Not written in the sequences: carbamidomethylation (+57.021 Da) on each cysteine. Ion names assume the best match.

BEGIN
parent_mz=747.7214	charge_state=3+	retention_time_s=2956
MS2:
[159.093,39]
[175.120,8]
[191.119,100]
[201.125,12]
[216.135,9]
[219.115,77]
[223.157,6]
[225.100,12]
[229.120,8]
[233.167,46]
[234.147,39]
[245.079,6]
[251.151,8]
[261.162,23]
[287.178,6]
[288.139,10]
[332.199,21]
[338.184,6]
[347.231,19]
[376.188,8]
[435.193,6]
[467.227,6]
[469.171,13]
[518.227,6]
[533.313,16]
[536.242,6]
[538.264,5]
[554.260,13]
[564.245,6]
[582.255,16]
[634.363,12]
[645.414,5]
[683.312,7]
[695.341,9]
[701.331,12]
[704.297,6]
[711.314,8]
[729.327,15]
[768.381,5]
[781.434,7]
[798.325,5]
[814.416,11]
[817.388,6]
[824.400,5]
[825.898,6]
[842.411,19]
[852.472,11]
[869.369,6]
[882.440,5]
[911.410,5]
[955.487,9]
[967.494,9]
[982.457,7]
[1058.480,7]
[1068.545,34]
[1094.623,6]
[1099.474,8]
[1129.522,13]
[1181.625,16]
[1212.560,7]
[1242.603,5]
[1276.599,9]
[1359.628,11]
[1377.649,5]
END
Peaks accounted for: 234.15 [y2 +SK]; 347.23 [y3 +L]; 533.31 [y4 +W]; 634.36 [y5 +T]; 781.43 [y6 +F]; 852.47 [y7 +A]; 967.49 [y8 +D]; 1068.55 [y9 +T]; 1181.63 [y10 +I]; 955.49 [y16²⁺]; 219.12 [b2 +AF]; 332.20 [b3 +I]; 695.34 [b12²⁺]; 216.14 [y2-H2O]; 191.12 [a2]; 201.13 [internal LS]; 223.16 [internal HI-CO]; 225.10 [internal SH]; 229.12 [internal ID]; 233.17 [internal FI-CO]; 245.08 [internal DE]; 251.15 [internal HI]; 261.16 [internal FI]; 288.14 [internal TW]; 338.18 [internal SHI]; 376.19 [internal FID]; 435.19 [internal TDAF]; 467.23 [internal ESHI]; 469.17 [internal DESH]; 159.09 [imm. W]
Candidate sequences:
1) AFIFIDESHITDAFTWLSK: 99%
Error: +12.0 ppm
Explained intensity: 69%
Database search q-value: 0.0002
Order not shown by the fragments: A1-F2, F4-H9, S18-K19

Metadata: The study covers Rattus norvegicus and Cavia porcellus. Experimental condition: run type: fraction series; material: cochlea (whole tissue); health: healthy; extract: SDS-PAGE in-gel trypsin digest; fraction: gel slice 2. Digestion of the proteins employed trypsin. The spectra come from Q Exactive, and fragmentation was by HCD.